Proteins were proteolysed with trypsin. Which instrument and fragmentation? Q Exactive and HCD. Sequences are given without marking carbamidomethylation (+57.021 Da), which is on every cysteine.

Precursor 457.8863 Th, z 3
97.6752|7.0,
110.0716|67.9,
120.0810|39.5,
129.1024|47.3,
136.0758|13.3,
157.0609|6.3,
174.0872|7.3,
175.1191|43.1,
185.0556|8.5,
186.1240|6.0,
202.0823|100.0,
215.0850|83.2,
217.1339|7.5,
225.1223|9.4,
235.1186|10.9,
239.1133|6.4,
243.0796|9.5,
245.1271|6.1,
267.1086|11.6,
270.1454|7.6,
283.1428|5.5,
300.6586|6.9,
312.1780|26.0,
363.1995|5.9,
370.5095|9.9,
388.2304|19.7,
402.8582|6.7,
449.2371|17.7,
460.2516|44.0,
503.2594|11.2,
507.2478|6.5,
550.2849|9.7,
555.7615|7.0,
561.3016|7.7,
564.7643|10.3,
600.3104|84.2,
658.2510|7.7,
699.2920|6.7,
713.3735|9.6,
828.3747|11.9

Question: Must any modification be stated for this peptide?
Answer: Nope.

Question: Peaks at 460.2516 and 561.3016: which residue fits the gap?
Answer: Here the gap is 101.0500, a match for threonine (T) with its residue mass of 101.0477.

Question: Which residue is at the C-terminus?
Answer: Residue: arginine (R).

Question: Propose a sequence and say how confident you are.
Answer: FPHEYHTPTSR
Confidence: very high, 99%

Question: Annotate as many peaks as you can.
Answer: 110.0716 imm. H; 120.0810 imm. F; 136.0758 imm. Y; 175.1191 y1; 217.1339 a2; 245.1271 b2; 363.1995 y3; 460.2516 y4; 555.7615 b9^2; 561.3016 y5